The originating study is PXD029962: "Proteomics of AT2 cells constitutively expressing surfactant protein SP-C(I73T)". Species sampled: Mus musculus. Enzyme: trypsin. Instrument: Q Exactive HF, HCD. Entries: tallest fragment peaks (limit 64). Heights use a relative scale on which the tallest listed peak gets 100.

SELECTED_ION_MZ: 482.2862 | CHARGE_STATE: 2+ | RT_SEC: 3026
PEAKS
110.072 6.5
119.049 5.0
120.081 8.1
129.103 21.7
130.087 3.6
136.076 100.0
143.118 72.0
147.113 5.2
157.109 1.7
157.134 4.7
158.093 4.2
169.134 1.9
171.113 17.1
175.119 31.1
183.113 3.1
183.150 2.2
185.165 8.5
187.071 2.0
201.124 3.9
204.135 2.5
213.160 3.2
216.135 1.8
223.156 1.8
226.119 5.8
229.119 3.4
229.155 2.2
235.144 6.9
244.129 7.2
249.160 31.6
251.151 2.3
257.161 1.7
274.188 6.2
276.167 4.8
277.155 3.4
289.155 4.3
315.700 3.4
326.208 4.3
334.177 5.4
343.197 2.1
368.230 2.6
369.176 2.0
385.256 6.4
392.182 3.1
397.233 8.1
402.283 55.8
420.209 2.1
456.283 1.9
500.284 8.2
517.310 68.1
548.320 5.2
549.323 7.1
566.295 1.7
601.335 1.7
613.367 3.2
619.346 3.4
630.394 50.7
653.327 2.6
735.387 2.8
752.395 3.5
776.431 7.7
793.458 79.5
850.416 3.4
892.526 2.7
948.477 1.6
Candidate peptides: {"AVYIDKVR": "99%"}
Elemental formula: C44H74N12O12
Calculated mass: 962.5549 Da
Precursor error: +3.0 ppm
Share of listed intensity explained: 80%
Bond coverage: 7 of 7
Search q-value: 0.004
Measured neutral mass: 962.558 Da
Cleavage: one end was not made by the enzyme
Order not fixed by the main ion series: none
Explained peaks: 175.119 -> y1, 274.188 -> y2, 402.283 -> y3, 517.310 -> y4, 630.394 -> y5, 315.700 -> y5++, 793.458 -> y6, 397.233 -> y6++, 892.526 -> y7, 171.113 -> b2, 334.177 -> b3, 157.109 -> y1-H2O, 158.093 -> y1-NH3, 257.161 -> y2-NH3, 385.256 -> y3-NH3, 500.284 -> y4-NH3, 613.367 -> y5-NH3, 776.431 -> y6-NH3, 143.118 -> a2, 201.124 -> internal ID-CO, 216.135 -> internal DK-CO, 229.119 -> internal ID, 244.129 -> internal DK, 249.160 -> internal YI-CO, 277.155 -> internal YI, 343.197 -> internal DKV, 392.182 -> internal YID, 456.283 -> internal IDKV, 136.076 -> imm. Y